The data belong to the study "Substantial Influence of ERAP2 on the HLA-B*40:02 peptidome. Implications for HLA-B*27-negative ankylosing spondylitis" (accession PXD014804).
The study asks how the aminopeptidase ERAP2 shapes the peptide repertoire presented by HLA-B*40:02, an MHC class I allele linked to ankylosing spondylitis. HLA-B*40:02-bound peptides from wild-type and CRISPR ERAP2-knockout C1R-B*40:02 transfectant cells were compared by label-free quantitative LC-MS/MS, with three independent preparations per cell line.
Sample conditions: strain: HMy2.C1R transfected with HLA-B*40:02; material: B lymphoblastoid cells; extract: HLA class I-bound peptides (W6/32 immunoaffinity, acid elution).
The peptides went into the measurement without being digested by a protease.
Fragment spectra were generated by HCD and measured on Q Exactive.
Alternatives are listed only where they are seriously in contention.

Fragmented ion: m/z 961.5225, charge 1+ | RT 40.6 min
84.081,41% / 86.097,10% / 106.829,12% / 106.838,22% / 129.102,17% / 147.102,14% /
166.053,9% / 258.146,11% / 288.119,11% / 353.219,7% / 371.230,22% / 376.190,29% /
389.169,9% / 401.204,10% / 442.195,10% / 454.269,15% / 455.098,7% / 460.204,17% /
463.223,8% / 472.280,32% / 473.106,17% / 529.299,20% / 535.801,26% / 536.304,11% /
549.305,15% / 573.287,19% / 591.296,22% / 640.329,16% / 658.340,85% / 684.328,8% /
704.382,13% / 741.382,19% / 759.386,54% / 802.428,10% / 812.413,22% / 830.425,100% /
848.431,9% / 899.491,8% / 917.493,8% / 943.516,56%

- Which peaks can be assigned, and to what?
  591.296 y6, 704.382 y7 +I, 258.146 b2 +KE, 371.230 b3 +I, 472.280 b4 +T, 529.299 b5 +G, 658.340 b6 +E, 759.386 b7 +T, 830.425 b8 +A, 573.287 y6-18, 454.269 b4-18, 640.329 b6-18, 741.382 b7-18, 812.413 b8-18, 802.428 a8, 943.516 precursor-18, 288.119 int TGE, 389.169 int TGET, 401.204 int EITG, 84.081 imm K-17, 86.097 imm L/I

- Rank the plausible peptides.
  KEITGETAL
Confidence in the match: very high
Close rivals: none close